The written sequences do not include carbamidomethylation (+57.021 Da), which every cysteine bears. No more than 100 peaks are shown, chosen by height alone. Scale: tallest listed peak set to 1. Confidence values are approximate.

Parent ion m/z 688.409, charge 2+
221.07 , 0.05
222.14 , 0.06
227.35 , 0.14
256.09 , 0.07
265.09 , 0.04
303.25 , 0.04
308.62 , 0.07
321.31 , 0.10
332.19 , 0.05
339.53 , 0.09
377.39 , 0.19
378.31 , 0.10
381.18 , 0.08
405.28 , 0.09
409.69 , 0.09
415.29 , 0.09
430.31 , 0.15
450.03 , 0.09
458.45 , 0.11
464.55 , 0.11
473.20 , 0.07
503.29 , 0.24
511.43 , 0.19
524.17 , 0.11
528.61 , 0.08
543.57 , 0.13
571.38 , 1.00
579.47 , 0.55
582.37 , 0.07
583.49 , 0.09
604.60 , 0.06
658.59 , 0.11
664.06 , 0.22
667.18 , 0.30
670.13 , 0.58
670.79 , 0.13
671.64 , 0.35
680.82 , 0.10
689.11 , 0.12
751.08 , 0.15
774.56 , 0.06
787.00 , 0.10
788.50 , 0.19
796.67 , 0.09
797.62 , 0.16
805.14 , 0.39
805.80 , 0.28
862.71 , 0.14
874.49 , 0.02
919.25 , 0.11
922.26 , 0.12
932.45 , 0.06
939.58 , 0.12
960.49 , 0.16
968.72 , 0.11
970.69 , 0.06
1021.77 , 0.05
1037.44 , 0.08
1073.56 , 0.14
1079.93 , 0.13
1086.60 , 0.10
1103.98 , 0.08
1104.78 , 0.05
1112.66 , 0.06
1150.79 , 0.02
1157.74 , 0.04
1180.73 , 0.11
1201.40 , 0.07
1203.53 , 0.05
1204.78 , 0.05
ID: (+26)-VFANILLYIQR
Posterior probability: 90%
Theoretical neutral mass: 1374.8024 Da | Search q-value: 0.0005 | Protein: Eukaryotic translation initiation factor 3 subunit L (EIF3L, Q9Y262) | Protein positions: 335-345 | Observed mass: 1374.803 Da
Ion assignments:
303.25: y2 +QR
579.47: y4 +YI
458.45: b4
571.38: b5 +I
797.62: b7 +LL
960.49: b8 +Y
1073.56: b9 +I
788.50: y6-NH3
1086.60: y9-NH3
430.31: a4

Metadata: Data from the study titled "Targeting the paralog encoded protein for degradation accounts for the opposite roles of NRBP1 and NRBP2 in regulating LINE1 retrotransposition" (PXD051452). The sample was sourced from Homo sapiens. Recorded for this sample: strain: MCF-7; material: cells; extract: immunoprecipitate, in-gel trypsin digest. Digest: trypsin. Fragment m/z values are accurate only to about 0.5.